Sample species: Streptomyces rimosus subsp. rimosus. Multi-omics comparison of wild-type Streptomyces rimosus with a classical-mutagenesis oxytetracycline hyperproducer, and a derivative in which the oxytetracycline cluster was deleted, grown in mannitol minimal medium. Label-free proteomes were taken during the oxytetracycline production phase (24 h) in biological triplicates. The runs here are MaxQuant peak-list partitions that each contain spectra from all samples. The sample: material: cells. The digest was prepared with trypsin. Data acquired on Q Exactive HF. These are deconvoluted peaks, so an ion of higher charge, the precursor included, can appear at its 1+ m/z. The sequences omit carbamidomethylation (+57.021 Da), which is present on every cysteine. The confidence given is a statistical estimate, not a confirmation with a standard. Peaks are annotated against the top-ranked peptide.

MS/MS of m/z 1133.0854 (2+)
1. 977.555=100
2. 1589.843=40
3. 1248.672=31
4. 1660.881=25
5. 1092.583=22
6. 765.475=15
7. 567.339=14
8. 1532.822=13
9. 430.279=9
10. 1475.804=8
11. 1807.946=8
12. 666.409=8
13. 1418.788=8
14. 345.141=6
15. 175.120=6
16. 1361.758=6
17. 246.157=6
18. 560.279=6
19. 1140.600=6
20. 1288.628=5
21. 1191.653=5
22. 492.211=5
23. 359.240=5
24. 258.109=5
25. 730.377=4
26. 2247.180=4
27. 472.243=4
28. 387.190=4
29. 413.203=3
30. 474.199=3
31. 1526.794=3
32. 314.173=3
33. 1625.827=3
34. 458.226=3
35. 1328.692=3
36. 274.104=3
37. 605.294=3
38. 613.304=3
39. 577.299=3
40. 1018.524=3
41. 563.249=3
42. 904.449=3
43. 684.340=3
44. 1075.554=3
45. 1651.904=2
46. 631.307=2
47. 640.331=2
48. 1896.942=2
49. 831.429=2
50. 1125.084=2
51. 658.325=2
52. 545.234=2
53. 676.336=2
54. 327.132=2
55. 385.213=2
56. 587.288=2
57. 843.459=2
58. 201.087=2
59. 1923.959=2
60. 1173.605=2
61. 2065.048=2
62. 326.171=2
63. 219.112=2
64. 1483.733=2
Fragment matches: {"y9": 977.555, "y17": 1589.843, "y12": 1248.672, "y18": 1660.881, "y10": 1092.583, "y7": 765.475, "y5": 567.339, "y16": 1532.822, "y4": 430.279, "y15": 1475.804, "y19": 1807.946, "y6": 666.409, "y14": 1418.788, "internal SGEA": 345.141, "y1": 175.120, "y13": 1361.758, "y2": 246.157, "b15": 1288.628, "y11": 1191.653, "y3": 359.240, "internal GEA": 258.109, "b4": 387.190, "internal DVV": 314.173, "b5": 458.226, "internal SGE": 274.104, "b6": 605.294, "a6": 577.299, "y10-NH3": 1075.554, "b7-H2O": 658.325, "b7": 676.336, "internal LGVD": 385.213, "b6-H2O": 587.288, "internal EA": 201.087, "y22": 2065.048, "internal AF": 219.112}
What it could be:
1. LSGEAFAGGGGLGVDPDVVHAIAR (almost certain)
Formula: C99H157N29O32; Monoisotopic mass: 2264.1549 Da; Intensity explained: 81%; Bond coverage: 20 of 23; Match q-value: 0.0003; From protein: Uridylate kinase (pyrH, A0ABY3YXC5); Order not fixed by the main ion series: L1-S2, G3-E4, P16-D17